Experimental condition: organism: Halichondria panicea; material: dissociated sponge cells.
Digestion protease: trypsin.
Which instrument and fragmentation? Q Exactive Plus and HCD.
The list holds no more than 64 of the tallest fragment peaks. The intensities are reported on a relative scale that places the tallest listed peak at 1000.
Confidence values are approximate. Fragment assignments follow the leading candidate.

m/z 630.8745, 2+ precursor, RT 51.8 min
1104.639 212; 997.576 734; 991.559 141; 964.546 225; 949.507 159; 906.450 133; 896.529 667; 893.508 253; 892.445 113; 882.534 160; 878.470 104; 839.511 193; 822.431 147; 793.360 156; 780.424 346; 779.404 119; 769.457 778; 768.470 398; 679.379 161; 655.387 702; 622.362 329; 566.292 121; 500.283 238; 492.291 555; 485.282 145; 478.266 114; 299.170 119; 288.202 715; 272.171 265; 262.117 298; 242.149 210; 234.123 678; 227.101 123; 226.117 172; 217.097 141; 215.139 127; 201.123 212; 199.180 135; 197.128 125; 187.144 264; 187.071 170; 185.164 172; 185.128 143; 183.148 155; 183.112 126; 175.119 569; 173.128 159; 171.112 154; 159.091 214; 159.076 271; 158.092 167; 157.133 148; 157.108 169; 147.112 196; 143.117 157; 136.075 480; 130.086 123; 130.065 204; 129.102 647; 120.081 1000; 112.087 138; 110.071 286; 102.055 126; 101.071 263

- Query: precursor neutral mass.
  In daltons, 1259.734, from (m/z − 1.00728) × 2.

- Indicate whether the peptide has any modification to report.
  Yes. The peptide carries the following: deamidation on N7.

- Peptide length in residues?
  Length: 11 residues.

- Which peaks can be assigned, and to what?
  y1 +R 175.12
y4 +LFG 492.29
y7 +ATN[Deamidated] 779.40
y8 +V 878.47
y9 +L 991.56
y10 +I 1104.64
b7 769.46
b8 +L 882.53
y1-H2O 157.11
y1-NH3 158.09
parent-NH3²⁺ 622.36
imm. R-NH3 112.09
imm. F 120.08

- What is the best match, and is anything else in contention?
  RILVATN[Deamidated]LFGR
Probability correct: 99%

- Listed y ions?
  y1, y4, y7, y8, y9 and y10.

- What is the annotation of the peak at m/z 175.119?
  It is y1 at m/z 175.119: the last residue (R), charge 1+.